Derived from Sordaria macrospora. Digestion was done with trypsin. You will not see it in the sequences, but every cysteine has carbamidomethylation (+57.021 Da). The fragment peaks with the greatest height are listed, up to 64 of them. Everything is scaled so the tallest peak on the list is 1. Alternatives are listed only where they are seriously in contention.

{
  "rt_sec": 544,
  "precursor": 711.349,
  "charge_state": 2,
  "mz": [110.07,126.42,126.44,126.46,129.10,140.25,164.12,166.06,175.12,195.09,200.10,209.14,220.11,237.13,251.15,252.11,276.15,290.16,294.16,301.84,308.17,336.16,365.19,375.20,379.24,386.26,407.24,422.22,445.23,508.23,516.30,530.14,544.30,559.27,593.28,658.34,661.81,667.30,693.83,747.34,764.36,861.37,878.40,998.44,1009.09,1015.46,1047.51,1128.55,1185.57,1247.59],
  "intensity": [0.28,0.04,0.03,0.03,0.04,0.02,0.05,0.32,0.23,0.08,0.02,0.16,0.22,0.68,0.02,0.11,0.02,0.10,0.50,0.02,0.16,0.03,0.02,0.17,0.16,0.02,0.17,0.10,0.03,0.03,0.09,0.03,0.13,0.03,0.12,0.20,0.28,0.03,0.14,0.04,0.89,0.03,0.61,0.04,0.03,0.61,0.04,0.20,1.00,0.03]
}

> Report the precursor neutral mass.
1420.683 Da [(m/z − 1.00728) × 2].

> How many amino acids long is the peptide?
It contains 12 residues.

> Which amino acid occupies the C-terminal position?
Residue: arginine (R).

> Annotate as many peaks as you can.
H immonium at 110.07 | y1 at 175.12 | HG internal at 195.09 | a2 at 209.14 | b2 at 237.13 | LH internal at 251.15 | HN internal at 252.11 | b3-H2O at 276.15 | b3 at 294.16 | HGL internal at 308.17 | LHN internal at 365.19 | y3 at 375.20 | a4 at 379.24 | b4 at 407.24 | GLHN internal at 422.22 | HGLH internal at 445.23 | y8^2 at 508.23 | a5 at 516.30 | b5 at 544.30 | y10^2 at 593.28 | b6 at 658.34 | y11^2 at 661.81 | y5 at 667.30 | y6-NH3 at 747.34 | y6 at 764.36 | y7-NH3 at 861.37 | y7 at 878.40 | y8-NH3 at 998.44 | y8 at 1015.46 | b9 at 1047.51 | y9 at 1128.55 | y10 at 1185.57 | b11 at 1247.59

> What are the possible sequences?
VHGLHNPYEAER
Confidence in the match: near certain

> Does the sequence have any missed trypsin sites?
Count: 0.

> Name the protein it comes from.
Multicopper oxidase (SMACR_03042, A0A8S8ZTW7), residues 402 to 413.

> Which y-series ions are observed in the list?
y1, y3, y5, y6, y7, y8, y9, y10 and y11.